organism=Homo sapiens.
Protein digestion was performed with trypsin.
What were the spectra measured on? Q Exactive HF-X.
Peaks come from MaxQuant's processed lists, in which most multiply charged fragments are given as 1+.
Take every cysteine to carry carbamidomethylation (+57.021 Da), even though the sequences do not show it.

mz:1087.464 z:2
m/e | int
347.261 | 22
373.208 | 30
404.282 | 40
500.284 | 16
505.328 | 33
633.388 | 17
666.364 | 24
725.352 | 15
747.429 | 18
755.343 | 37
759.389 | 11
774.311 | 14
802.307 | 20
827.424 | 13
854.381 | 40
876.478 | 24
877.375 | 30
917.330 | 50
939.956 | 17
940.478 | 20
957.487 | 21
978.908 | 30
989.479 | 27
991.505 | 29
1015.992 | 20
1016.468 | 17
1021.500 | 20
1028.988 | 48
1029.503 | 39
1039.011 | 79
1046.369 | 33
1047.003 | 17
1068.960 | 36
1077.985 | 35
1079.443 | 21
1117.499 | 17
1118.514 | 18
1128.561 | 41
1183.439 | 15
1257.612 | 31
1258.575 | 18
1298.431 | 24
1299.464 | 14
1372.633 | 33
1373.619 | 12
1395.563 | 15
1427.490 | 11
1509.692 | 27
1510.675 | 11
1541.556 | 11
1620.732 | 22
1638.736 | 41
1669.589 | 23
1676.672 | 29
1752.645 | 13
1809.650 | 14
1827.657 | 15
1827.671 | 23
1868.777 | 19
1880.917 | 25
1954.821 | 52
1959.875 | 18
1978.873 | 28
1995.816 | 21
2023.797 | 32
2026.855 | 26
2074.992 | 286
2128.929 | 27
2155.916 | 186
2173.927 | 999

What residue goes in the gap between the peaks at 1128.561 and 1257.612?
The spacing comes out at 129.051. That corresponds to glutamate (E), residue mass 129.043.

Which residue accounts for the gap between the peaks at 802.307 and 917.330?
The observed gap, 115.023, agrees with the residue mass of aspartate (D), 115.027.

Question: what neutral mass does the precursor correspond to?
Mass (neutral) 2172.913 Da, computed as (m/z − 1.00728) × 2.

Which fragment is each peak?
y3 +PVK[+4.0251] at 347.261; y4 +G at 404.282; y5 +T at 505.328; y7 +GA at 633.388; y8 +N at 747.429; y9 +E at 876.478; y10 +D at 991.505; y11 +H at 1128.561; y12 +E at 1257.612; y13 +D at 1372.633; y14 +H at 1509.692; y14++ at 755.343; y15 +E at 1638.736; y16++ +D at 877.375; y17 +D at 1868.777; y19 +AS at 2026.855; b7 at 802.307; b8 +D at 917.330; b9 +E at 1046.369; b10 +H at 1183.439; b11 +D at 1298.431; b12 +E at 1427.490; b13 +N at 1541.556; b15 +GA at 1669.589; b17 +TG at 1827.671; b19 +PV at 2023.797; y15-H2O at 1620.732; b16-H2O at 1752.645; b17-H2O at 1809.650; a7 at 774.311; precursor at 2173.927

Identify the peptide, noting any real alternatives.
FASDDEHDEHDENGATGPVK[+4.0251]
Estimated probability: 99%

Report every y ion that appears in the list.
y3, y4, y5, y7, y8, y9, y10, y11, y12, y13, y14, y15, y16, y17 and y19.

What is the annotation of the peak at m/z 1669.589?
mz=1669.589; ion=b15; description=the first 15 residues (FASDDEHDEHDENGA), charge 1+